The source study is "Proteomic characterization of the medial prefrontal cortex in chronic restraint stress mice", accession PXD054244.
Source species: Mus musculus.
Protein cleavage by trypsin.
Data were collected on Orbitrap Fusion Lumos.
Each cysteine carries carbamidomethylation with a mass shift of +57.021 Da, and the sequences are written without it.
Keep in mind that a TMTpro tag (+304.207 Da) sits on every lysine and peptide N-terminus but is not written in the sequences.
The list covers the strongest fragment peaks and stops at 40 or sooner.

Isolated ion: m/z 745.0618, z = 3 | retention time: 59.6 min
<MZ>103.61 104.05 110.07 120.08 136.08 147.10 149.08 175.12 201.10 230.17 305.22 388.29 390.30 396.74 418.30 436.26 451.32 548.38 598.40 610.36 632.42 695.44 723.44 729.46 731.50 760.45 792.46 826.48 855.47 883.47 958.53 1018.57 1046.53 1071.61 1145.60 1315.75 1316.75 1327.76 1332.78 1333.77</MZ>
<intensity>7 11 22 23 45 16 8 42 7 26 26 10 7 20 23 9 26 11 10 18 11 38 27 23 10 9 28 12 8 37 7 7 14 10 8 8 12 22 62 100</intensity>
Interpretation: FGTICYVMMMPFK - firm, 99%
Modified residues: only the fixed ones | Calculated monoisotopic mass: 2232.1465 Da | Error: +7.7 ppm | Bond coverage: 8 of 12 | Source protein: Heterogeneous nuclear ribonucleoprotein L-like (Hnrnpll, Q921F4) | Position in protein: 148-160 | Organism: Mus musculus
Interpreted peaks: Imm-M at 104.05 | Imm-F at 120.08 | Imm-Y at 136.08 | intact tag at 305.22 | y1 at 451.32 | b3 at 610.36 | y3 at 695.44 | b4 at 723.44 | y4 at 826.48 | a5 at 855.47 | b5 at 883.47 | b6 at 1046.53 | b7 at 1145.60